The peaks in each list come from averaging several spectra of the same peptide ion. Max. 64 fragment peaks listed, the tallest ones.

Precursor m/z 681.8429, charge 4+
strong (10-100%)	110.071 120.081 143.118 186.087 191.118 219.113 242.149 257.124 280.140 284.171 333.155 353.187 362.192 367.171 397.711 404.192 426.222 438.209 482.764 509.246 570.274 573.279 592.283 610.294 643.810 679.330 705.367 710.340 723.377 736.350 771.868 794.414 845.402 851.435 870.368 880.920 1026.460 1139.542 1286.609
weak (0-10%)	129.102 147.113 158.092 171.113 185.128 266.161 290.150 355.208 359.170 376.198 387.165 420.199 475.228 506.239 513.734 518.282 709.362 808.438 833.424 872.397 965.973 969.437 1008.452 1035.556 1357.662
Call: [+43.0058]-VHSAATIAGIAFANAFLGVC[+57.0215]HSMAHK (near certain, 99%)
Calculated monoisotopic mass: 2723.3424 Da; Backbone bonds with an ion: 23 of 25; From protein: Bifunctional aldehyde-alcohol dehydrogenase AdhE (adhE, P0A9Q7); Residues whose order the peaks leave open: V1-H2, S22-M23
Explained peaks:
851.435: b9
592.283: b6-H2O
120.081: F immonium
1026.460: y9
610.294: b6
705.367: b7-H2O
110.071: H immonium
509.246: b5
880.920: y16(2+)
845.402: y15(2+)
1139.542: y10
771.868: y14(2+)
397.711: b8(2+)
191.118: int AF-CO
333.155: int FAN
426.222: b9(2+)
736.350: y13(2+)
870.368: y7
219.113: int AF
794.414: b8
643.810: y11(2+)
143.118: int GI-CO
723.377: b7
353.187: b7-H2O(2+)
404.192: int AFAN
242.149: int IAG
438.209: b4
1286.609: y11
482.764: b10(2+)
186.087: int AN
284.171: y2
280.140: b2
257.124: int ANA
367.171: b3
679.330: y12(2+)
573.279: y5
710.340: y6
570.274: y10(2+)
362.192: b7(2+)
420.199: b4-H2O
513.734: y9(2+)
969.437: y8
171.113: int GI
355.208: y3
518.282: b11(2+)
965.973: y18(2+)
129.102: y1-H2O
147.113: y1
1035.556: b11
266.161: y2-H2O
1008.452: y9-H2O
185.128: int IA
158.092: int AN-CO
833.424: b9-H2O
290.150: int AFA

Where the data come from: Taxonomy: Escherichia coli. Ions fragmented via HCD.